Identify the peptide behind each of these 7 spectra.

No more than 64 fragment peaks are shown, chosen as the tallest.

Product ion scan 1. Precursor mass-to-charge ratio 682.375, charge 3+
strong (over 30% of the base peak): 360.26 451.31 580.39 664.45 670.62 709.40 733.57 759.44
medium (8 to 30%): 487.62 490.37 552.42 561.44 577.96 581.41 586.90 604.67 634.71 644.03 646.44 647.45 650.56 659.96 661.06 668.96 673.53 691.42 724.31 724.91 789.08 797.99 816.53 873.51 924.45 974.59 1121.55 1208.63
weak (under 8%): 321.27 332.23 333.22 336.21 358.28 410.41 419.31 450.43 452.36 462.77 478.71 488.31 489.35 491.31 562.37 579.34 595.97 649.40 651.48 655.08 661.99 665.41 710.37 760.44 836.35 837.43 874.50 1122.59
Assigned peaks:
- 451.31: y1+
- 580.39: y2+
- 709.40: y3+
- 837.43: y4+
- 419.31: y4++
- 924.45: y5+
- 462.77: y5++
- 586.90: y7++
- 644.03: y8++
- 646.44: b3+
- 759.44: b4+
- 873.51: b5+
- 974.59: b6+
- 1121.55: b7+
- 561.44: b7++
- 1208.63: b8+
- 668.96: b9++
- 733.57: b10++
- 797.99: b11++
- 577.96: y7-H2O++
- 552.42: b7-H2O++
- 595.97: b8-H2O++
- 659.96: b9-H2O++
- 789.08: b11-H2O++
- 691.42: y3-H2O+ or y9-H2O++
- 452.36: y1+ isotope
- 581.41: y2+ isotope
- 647.45: b3+ isotope
- 710.37: y3+ isotope
- 760.44: b4+ isotope
- 874.50: b5+ isotope
- 1122.59: b7+ isotope
Likeliest peptide: [TMTpro]-DLLLNTM[Oxidation]SQEEK[TMTpro] (near certain, 99%)
Formula: C75[13C]14H151N17[15N]4O30S; Bonds covered: 9 of 11; From protein: DNA-dependent protein kinase catalytic subunit (PRKDC, P78527); Organism: Homo sapiens; Measured neutral mass: 2044.103 Da

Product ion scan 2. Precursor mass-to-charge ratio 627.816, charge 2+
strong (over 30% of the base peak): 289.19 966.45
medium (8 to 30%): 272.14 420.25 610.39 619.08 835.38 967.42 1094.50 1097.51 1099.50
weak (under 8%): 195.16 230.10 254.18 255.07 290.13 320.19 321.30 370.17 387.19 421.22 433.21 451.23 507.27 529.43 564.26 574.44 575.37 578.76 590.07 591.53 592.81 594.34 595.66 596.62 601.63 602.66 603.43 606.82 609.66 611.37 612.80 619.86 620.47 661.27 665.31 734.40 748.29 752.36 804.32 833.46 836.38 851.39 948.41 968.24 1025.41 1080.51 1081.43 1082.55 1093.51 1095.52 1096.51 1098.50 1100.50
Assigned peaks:
- 289.19: y2+
- 748.29: y7+
- 835.38: y8+
- 420.25: b1+
- 594.34: b3+
- 665.31: b4+
- 752.36: b5+
- 851.39: b6+
- 966.45: b7+
- 1080.51: b8+
- 272.14: y2-NH3+
- 734.40: b5-H2O+
- 833.46: b6-H2O+
- 619.08: precursor-H2O++
- 421.22: b1+ isotope
- 836.38: y8+ isotope
- 967.42: b7+ isotope
- 1081.43: b8+ isotope
Likeliest peptide: [TMTpro]-DSSASVDNR (near certain, 99%)
Formula: C43[13C]7H84N14[15N]2O21; Bonds covered: 8 of 8; From protein: Ubiquitin carboxyl-terminal hydrolase 47 (USP47, Q96K76); Organism: Homo sapiens; Measured neutral mass: 1253.617 Da

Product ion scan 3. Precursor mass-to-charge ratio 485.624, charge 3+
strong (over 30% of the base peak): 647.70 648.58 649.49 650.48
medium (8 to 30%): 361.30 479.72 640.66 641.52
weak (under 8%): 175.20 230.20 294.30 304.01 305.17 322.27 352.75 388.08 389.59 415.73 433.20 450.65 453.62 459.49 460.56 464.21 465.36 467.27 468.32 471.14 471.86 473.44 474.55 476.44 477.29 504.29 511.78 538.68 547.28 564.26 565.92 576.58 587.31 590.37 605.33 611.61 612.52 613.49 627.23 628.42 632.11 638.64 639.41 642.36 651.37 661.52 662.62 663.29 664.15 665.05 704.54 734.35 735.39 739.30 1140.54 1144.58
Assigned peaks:
- 175.20: y1+
- 361.30: y3++
- 511.78: y6++
- 433.20: b1+
- 504.29: b2+
- 605.33: b3+
- 734.35: b4+
- 640.66: b6++
- 479.72: precursor-H2O+++
- 735.39: b4+ isotope
Likeliest peptide: [TMTpro]-QATENK[TMTpro]R (very likely, 90%)
Formula: C49[13C]14H109N15[15N]4O19; Bonds covered: 5 of 6; From protein: HAUS augmin-like complex subunit 4 (HAUS4, Q9H6D7); Organism: Homo sapiens; Measured neutral mass: 1453.850 Da

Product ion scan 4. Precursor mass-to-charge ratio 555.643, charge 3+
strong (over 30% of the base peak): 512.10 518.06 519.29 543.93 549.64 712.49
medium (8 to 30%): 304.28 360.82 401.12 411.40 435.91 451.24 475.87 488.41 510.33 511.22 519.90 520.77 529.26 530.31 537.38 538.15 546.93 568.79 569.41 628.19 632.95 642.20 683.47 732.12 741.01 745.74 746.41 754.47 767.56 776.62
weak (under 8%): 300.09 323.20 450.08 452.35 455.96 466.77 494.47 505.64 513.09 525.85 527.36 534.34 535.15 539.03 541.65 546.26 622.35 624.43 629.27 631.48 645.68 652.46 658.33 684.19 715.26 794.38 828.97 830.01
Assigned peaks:
- 304.28: y2++
- 360.82: y3++
- 411.40: y4++
- 475.87: y5++
- 568.79: y7++
- 632.95: y8++
- 683.47: y9++
- 741.01: y10++
- 776.62: y11++
- 518.06: y11+++
- 300.09: b3+
- 401.12: b4+
- 529.26: b5+
- 628.19: b6+
- 715.26: b7+
- 511.22: b5-H2O+
- 512.10: b5-NH3+ or y11-H2O+++
- 549.64: precursor-H2O+++
- 629.27: b6+ isotope
Likeliest peptide: [Acetyl]-AADTQVSETLK[TMTpro]R (near certain, 99%)
Formula: C64[13C]7H122N18[15N]2O25; Bonds covered: 10 of 11; From protein: Stalled ribosome sensor GCN1 (GCN1, Q92616); Organism: Homo sapiens; Measured neutral mass: 1663.907 Da

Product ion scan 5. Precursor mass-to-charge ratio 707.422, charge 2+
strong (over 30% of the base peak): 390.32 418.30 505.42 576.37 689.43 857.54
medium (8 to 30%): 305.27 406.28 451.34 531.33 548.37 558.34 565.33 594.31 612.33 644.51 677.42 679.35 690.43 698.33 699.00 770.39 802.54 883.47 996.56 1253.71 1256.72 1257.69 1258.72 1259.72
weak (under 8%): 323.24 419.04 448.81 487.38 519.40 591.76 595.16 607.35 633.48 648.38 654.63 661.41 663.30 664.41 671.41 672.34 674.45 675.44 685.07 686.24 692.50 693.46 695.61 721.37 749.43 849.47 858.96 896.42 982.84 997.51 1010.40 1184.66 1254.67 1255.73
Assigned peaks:
- 612.33: y5+
- 770.39: y7+
- 883.47: y8+
- 996.56: y9+
- 531.33: b2+
- 644.51: b3+
- 802.54: b5+
- 594.31: y5-H2O+
- 390.32: a1+
- 418.30: b1+ or y3+
- 698.33: precursor-H2O++
- 595.16: y5-H2O+ isotope
- 997.51: y9+ isotope
Likeliest peptide: [TMTpro]-LLLASPPNER (near certain, 99%)
Formula: C57[13C]7H109N15[15N]2O18; Bonds covered: 4 of 9; From protein: Rho GTPase-activating protein 29 (ARHGAP29, Q52LW3); Organism: Homo sapiens; Measured neutral mass: 1412.829 Da

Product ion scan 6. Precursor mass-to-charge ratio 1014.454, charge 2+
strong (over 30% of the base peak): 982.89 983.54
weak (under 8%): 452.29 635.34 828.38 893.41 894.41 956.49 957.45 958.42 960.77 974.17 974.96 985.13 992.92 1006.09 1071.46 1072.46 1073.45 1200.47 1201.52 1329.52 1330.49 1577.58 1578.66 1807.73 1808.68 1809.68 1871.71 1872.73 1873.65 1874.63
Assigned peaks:
- 957.45: y7+
- 1072.46: y8+
- 452.29: b1+
- 956.49: b5+
- 1071.46: b6+
- 1329.52: b8+
- 1073.45: y8+ isotope
Likeliest peptide: [TMTpro]-FC[Carbamidomethyl]NTEDEETM[Oxidation]YLR (very likely, 90%)
Formula: C79[13C]7H131N19[15N]2O31S2; Bonds covered: 4 of 12; From protein: STING ER exit protein (STEEP1, Q9H5V9); Organism: Homo sapiens; Measured neutral mass: 2026.893 Da

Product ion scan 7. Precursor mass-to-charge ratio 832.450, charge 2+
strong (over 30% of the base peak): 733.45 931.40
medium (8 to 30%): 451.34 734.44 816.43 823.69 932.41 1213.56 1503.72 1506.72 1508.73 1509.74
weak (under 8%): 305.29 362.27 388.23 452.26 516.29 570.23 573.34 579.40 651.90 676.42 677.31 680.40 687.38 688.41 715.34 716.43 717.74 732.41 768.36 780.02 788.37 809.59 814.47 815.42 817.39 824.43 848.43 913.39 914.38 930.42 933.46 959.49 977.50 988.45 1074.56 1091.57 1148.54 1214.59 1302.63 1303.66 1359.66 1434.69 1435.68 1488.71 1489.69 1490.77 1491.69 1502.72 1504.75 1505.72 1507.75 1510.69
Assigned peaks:
- 451.34: y1+
- 579.40: y2+
- 676.42: y3+
- 733.45: y4+
- 848.43: y5+
- 977.50: y6+
- 1091.57: y7+
- 1148.54: y8+
- 1302.63: y10+
- 651.90: y10++
- 362.27: b1+
- 516.29: b3+
- 573.34: b4+
- 687.38: b5+
- 816.43: b6+
- 931.40: b7+
- 988.45: b8+
- 1213.56: b10+
- 715.34: y4-H2O+
- 913.39: b7-H2O+
- 823.69: precursor-H2O++
- 452.26: y1+ isotope
- 677.31: y3+ isotope
- 688.41: b5+ isotope
- 734.44: y4+ isotope
- 817.39: b6+ isotope
- 932.41: b7+ isotope
- 1214.59: b10+ isotope
- 1303.66: y10+ isotope
Likeliest peptide: [TMTpro]-GPGGNEDGPQK[TMTpro] (near certain, 99%)
Formula: C58[13C]14H116N16[15N]4O24; Bonds covered: 9 of 10; From protein: E3 ubiquitin-protein ligase TRIM47 (TRIM47, Q96LD4); Organism: Homo sapiens; Measured neutral mass: 1662.885 Da

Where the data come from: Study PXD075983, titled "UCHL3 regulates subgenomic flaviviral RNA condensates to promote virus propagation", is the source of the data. Sample species: Homo sapiens. The sample: strain: HEK293; material: streptavidin pulldown of cell lysate; extract: biotinylated proteins (BASU proximity labelling, streptavidin enrichment); mixed conditions: ZIKV sfRNA-BoxB or control RNA motif, Zika virus or mock infection. The digesting enzyme was trypsin. For these measurements the instrument was Q Exactive HF and fragmentation was done by CID. MS2 resolution: low (0.5 m/z tolerance).